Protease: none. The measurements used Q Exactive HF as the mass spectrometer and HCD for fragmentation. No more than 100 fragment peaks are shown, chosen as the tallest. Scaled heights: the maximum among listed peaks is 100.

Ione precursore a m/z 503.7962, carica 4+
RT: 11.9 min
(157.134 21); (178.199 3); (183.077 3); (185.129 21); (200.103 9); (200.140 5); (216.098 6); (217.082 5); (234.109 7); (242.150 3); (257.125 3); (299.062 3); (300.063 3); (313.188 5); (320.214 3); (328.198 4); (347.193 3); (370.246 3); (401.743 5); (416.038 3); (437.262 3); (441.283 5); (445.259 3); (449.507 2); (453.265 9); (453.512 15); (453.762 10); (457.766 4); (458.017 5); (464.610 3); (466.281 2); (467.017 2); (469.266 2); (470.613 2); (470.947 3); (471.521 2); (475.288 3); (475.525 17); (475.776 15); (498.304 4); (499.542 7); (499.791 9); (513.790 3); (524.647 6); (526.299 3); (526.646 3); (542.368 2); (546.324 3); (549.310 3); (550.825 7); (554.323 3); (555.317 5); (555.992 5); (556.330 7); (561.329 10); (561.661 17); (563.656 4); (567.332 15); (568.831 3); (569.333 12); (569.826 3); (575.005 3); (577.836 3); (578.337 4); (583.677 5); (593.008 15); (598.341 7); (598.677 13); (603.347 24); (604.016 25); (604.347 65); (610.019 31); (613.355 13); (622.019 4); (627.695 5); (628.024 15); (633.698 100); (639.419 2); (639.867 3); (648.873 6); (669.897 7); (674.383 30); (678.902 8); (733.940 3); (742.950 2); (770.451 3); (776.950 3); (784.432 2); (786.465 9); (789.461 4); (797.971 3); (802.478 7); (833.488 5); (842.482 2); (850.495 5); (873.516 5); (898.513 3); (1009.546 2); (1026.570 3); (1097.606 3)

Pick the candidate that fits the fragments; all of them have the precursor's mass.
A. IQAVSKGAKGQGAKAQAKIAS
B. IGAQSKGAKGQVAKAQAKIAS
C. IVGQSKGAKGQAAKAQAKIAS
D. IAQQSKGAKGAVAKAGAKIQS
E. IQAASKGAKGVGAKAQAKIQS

Choice D, IAQQSKGAKGAVAKAGAKIQS. Per candidate, the matched b and y ions number 6 for A, 6 for B, 3 for C, 26 for D and 18 for E.

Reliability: confident
Peak assignments: 157.13 (a2), 185.13 (b2), 200.10 (int AQ), 200.14 (int AK), 216.10 (y2-H2O), 217.08 (y2-NH3), 234.11 (y2), 242.15 (int IQ), 257.13 (int QQ), 313.19 (b3), 328.20 (int AKGA), 347.19 (y3), 370.25 (int KIQ), 401.74 (y8++), 437.26 (y9++), 441.28 (int AKIQ), 457.77 (y19++++), 458.02 (y19++++ isotope), 470.61 (b15+++), 470.95 (b15+++ isotope), 475.29 (y4), 475.53 (y20++++), 475.78 (y20++++ isotope), 499.54 (prec-NH3++++), 499.79 (prec-NH3++++ isotope), 524.65 (y17+++), 546.32 (y5), 550.83 (y12++), 555.99 (b18+++), 556.33 (b18+++ isotope), 561.33 (b12-H2O++), 567.33 (y18+++), 603.35 (y6), 610.02 (y19+++), 633.70 (y20+++), 669.90 (b14++), 674.38 (y7), 678.90 (y15++), 742.95 (y16++), 784.43 (b8), 786.47 (y17++), 802.48 (y8), 833.49 (b18++), 850.50 (y18++), 873.52 (y9)